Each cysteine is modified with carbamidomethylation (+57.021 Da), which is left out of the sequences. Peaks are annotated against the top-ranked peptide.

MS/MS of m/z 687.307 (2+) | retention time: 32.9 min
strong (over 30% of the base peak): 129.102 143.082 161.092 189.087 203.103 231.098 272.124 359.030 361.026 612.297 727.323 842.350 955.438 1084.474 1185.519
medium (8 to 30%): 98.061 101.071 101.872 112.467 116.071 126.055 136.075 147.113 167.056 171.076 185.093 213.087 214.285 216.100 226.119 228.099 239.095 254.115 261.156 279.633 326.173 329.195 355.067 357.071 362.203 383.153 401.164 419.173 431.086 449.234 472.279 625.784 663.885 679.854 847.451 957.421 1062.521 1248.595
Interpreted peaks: y1-H2O = 129.102; imm(Y) = 136.075; y1 = 147.113; a2 = 161.092; b2-H2O = 171.076; TT-H2O internal = 185.093; b2 = 189.087; TT internal = 203.103; TE-H2O internal = 213.087; TE internal = 231.098; y2 = 261.156; b3-H2O = 272.124; y3 = 362.203; b4-H2O = 401.164; b4 = 419.173; y4 = 449.234; y5 = 612.297; y6 = 727.323; y7 = 842.350; y8 = 955.438; y9 = 1084.474; y10 = 1185.519
Best hit: STTELDDYSTNK (0.99)
Mods: none; Elemental formula: C56H88N14O26; Calculated monoisotopic mass: 1372.5994 Da; Intensity explained: 60%; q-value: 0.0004; Source protein: LIM domain only protein 7 (LMO7, Q8WWI1); Protein positions: 1423-1434; Species: Homo sapiens; Observed mass: 1372.599 Da; Residues whose order the peaks leave open: S1-T2

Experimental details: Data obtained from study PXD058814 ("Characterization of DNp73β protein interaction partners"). The biological material was derived from Homo sapiens. Sample details: strain: Saos-2; material: cells; genotype: adenoviral overexpression of DNp73beta; extract: co-immunoprecipitate. Protein digestion was performed with trypsin. For these measurements the instrument was Q Exactive HF and fragmentation was done by HCD.